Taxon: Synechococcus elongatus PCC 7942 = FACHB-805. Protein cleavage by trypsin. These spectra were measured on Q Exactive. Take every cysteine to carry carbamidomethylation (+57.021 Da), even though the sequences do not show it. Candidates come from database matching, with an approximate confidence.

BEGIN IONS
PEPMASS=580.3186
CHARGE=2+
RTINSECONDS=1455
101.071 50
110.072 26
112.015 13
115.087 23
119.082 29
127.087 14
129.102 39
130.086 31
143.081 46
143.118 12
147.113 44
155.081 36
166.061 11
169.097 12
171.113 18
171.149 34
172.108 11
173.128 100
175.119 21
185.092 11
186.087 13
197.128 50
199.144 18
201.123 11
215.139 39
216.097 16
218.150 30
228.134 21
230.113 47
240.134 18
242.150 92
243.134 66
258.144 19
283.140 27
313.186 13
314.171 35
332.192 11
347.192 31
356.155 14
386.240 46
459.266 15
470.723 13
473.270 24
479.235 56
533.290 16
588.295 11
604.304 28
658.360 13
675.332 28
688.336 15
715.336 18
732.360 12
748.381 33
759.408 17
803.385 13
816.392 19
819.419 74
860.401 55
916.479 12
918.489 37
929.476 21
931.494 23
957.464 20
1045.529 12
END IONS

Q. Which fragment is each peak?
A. 147.113 [y1], 347.192 [y3], 533.290 [y5], 748.381 [y7], 819.419 [y8], 918.489 [y9], 143.081 [b2], 242.150 [b3], 129.102 [y1-H2O], 130.086 [y1-NH3], 258.144 [y2-H2O], 115.087 [a2], 101.071 [imm Q]

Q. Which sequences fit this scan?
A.
#1 AAVVASQSVAEK: very high, 99%